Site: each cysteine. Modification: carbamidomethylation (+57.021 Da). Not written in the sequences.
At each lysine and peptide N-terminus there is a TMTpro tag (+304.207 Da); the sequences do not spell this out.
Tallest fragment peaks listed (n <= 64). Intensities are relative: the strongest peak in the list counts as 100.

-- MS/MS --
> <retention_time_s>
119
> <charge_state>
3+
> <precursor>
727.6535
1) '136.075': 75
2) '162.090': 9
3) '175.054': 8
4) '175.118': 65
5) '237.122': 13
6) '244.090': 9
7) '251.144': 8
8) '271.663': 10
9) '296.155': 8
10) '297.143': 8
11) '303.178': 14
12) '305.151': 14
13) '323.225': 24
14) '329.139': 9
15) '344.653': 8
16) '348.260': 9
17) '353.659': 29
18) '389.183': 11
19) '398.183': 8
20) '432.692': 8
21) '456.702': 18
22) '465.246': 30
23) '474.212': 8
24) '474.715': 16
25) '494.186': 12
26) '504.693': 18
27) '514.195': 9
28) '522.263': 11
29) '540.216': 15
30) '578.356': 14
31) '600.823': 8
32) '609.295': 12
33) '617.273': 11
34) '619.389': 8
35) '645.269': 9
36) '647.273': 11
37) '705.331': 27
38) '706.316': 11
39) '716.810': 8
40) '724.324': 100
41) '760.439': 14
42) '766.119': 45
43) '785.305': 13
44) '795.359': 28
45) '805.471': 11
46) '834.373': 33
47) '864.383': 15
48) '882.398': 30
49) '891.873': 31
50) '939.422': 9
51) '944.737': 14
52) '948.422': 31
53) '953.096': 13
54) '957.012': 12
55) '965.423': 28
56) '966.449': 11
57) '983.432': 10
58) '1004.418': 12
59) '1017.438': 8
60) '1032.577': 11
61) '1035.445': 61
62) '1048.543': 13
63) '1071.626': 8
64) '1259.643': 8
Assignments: Y immonium (136.075) | y1+ (175.118) | internal NE (244.090) | y2+ (303.178) | y5-NH3++ (344.653) | b1+ (465.246) | y7++ (474.715) | internal YSNE (494.186) | b2+ (522.263) | b3+ (609.295) | y5+ (705.331) | b4-H2O+ (706.316) | b4+ (724.324) | b5+ (795.359) | y6+ (834.373) | b6-H2O+ (864.383) | b6+ (882.398) | y7+ (948.422) | b7-H2O+ (965.423) | b7+ (983.432) | y8-H2O+ (1017.438) | y8+ (1035.445)
Candidate: CGSDASTYSNECELQR
Match probability: 0.99
Also possible: none found
Modifications: only the fixed ones
Formula: C80[13C]7H138N24[15N]2O35S2
Mass error: -2.2 ppm
Explained intensity: 54%
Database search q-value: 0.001
Measured neutral mass: 2179.939 Da
Order not shown by the fragments: C12-L14

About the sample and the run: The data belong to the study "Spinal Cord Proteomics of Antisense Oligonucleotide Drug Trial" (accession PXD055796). The sample comes from Homo sapiens. Sample conditions: run type: fraction series; material: spinal cord tissue; extract: high-pH reversed-phase peptide fraction; fraction: 23. Digestion was done with trypsin. Instrument: Orbitrap Astral (fragmentation by HCD).